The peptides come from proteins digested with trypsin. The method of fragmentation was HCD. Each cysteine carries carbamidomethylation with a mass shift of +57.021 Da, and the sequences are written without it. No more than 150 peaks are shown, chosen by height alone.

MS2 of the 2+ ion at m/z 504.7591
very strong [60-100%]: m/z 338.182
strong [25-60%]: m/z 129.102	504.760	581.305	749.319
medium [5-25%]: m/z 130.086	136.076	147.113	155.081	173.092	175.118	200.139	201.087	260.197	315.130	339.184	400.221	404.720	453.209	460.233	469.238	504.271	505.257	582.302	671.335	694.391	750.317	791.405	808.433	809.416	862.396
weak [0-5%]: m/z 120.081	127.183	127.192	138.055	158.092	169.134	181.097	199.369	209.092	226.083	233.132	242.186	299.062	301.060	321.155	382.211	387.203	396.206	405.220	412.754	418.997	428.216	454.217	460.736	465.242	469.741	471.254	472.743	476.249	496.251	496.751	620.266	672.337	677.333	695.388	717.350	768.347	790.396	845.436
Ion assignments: 175.118 = y(1) +R, 338.182 = y(2) +Y, 453.209 = y(3) +D, 581.305 = y(4) +K, 694.391 = y(5) +I, 808.433 = y(6) +N, 404.720 = y(6)++, 469.238 = y(7)++ +E, 201.087 = b(2) +AE, 315.130 = b(3) +N, 428.216 = b(4) +I, 671.335 = b(6) +KD, 158.092 = y(1)-NH3, 321.155 = y(2)-NH3, 791.405 = y(6)-NH3, 396.206 = y(6)-NH3++, 460.233 = y(7)-H2O++, 173.092 = a(2), 400.221 = a(4), 496.251 = prec-NH3++, 504.760 = prec++, 242.186 = internal IK, 471.254 = internal NIKD, 136.076 = imm(Y), 339.184 = y(2) 13C, 405.220 = y(6)++ 13C, 454.217 = y(3) 13C, 460.736 = y(7)-H2O++ 13C, 469.741 = y(7)++ 13C, 496.751 = prec-NH3++ 13C, 505.257 = prec++ 13C, 672.337 = b(6) 13C, 695.388 = y(5) 13C
Assignment: AENIKDYR
Conf.: 0.99
Modified residues: none; Elemental formula: C43H69N13O15; Mass error: +0.0 ppm; Bond coverage: 7 of 7; Precursor neutral mass: 1007.504 Da